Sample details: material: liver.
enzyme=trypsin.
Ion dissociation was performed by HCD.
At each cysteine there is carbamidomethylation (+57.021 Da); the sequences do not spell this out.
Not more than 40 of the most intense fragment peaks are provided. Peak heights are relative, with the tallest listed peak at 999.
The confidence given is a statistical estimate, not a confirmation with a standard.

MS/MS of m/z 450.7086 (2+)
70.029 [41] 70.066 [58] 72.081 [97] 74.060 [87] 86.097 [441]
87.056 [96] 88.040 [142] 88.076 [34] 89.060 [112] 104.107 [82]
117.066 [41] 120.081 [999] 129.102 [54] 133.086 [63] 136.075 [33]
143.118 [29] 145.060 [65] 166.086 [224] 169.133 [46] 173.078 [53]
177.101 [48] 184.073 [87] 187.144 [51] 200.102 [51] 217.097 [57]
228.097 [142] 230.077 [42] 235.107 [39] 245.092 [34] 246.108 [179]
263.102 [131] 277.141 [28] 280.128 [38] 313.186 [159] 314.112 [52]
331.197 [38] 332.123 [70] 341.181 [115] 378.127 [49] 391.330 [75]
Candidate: SGTIFDNF [90%]
Elemental formula: C41H57N9O14 | Monoisotopic mass: 899.4025 Da | Precursor error: +0.2 ppm | Matched intensity: 65% | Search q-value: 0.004 | Observed mass: 899.403 Da | Cleavage: one end was not made by the enzyme | Residues the ladder does not order: S1-G2, I4-D6
Ions assigned: 166.086 -> y1, 280.128 -> y2, 145.060 -> b2, 246.108 -> b3, 263.102 -> y2-NH3, 378.127 -> y3-NH3, 228.097 -> b3-H2O, 341.181 -> b4-H2O, 117.066 -> a2, 230.077 -> internal DN, 74.060 -> T immonium, 86.097 -> L/I immonium, 87.056 -> N immonium, 88.040 -> D immonium, 120.081 -> F immonium